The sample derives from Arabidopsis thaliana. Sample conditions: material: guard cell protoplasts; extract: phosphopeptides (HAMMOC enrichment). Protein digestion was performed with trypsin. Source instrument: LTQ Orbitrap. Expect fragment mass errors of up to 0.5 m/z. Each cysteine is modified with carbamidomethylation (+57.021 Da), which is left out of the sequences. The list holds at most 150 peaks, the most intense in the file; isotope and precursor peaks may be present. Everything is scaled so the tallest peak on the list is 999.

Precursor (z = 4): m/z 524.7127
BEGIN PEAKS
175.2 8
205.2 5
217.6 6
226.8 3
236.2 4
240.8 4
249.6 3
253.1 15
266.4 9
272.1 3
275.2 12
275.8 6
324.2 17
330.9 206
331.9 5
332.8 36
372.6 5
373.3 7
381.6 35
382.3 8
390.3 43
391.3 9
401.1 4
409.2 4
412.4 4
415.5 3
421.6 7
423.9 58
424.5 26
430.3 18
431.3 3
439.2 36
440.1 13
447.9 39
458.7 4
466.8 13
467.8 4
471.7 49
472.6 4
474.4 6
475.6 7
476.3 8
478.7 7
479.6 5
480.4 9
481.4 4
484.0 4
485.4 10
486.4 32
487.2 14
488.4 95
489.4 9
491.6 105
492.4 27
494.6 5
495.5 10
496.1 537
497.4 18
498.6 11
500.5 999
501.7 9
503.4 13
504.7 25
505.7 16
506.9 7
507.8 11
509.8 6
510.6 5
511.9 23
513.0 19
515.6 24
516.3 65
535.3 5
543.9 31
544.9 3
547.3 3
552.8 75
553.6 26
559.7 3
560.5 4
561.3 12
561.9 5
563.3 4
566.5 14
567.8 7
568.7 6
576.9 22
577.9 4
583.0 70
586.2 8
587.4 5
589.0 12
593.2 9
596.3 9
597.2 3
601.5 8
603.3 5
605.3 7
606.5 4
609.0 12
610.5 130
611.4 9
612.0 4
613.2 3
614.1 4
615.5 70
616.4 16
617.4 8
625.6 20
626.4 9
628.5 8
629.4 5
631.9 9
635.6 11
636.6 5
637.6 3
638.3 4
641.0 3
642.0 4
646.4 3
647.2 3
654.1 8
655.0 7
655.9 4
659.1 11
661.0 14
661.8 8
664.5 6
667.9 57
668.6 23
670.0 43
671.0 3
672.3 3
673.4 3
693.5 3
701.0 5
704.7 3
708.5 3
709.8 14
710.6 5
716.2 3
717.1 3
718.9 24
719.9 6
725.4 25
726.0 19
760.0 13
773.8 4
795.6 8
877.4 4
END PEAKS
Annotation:
y5²⁺ 330.9
y7²⁺ +GE 423.9
y8²⁺ +E 488.4
y10²⁺ +DE 610.5
y11²⁺ +D 667.9
y12²⁺ +D 725.4
b6²⁺ 381.6
b7²⁺ +D 439.2
b12²⁺ 718.9
b6-H3PO4²⁺ 332.8
b7-H3PO4²⁺ 390.3
b8-H3PO4²⁺ 447.9
b10-H3PO4²⁺ 576.9
b12-H3PO4²⁺ 670.0
parent-H3PO4⁴⁺ 500.5
Interpretation: DHRAS(ph)DDDEEGEIRSER
Conf.: very high, 99%
Not ruled out: none found
Modified residues: phosphorylation on S5
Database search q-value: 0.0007
Stretches of unproven order: D1-S5, D8-E9, G11-E12, I13-R17